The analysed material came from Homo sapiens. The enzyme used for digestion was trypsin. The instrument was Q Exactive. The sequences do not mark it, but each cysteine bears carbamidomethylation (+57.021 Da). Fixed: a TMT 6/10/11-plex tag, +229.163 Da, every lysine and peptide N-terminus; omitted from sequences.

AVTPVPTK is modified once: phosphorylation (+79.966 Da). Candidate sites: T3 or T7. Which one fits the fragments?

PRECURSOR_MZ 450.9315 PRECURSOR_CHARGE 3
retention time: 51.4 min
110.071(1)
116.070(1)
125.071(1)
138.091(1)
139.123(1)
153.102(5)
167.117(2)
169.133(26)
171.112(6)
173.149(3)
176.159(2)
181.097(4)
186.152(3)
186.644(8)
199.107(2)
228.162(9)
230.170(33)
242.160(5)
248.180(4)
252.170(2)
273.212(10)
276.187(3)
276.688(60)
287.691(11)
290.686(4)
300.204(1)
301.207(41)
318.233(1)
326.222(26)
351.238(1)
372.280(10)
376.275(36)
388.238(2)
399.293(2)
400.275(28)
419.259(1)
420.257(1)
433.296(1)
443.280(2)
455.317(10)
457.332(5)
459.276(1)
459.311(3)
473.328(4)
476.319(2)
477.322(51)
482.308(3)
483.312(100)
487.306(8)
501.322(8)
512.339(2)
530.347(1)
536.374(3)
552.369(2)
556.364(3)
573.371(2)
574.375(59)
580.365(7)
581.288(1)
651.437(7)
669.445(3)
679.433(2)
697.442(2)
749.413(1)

The modification is assigned to T3: AVT[Phospho]PVPTK. There is a fit between y3 2+ at 287.691, y2 at 477.322 and y3 at 574.375 and T3, and none between y3 2+ at 287.691, y2 at 477.322 and y3 at 574.375 and T7.

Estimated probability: 0.99
Matched peaks: 376.275 y1 | 477.322 y2 | 574.375 y3 | 287.691 y3 2+ | 301.207 b1 | 400.275 b2 | 581.288 b3 | 459.311 y2-H2O | 556.364 y3-H2O | 483.312 b3-H3PO4 | 580.365 b4-H3PO4 | 679.433 b5-H3PO4 | 273.212 a1 | 372.280 a2 | 171.112 internal PT-CO | 181.097 internal PT-H2O | 199.107 internal PT | 230.170 intact tag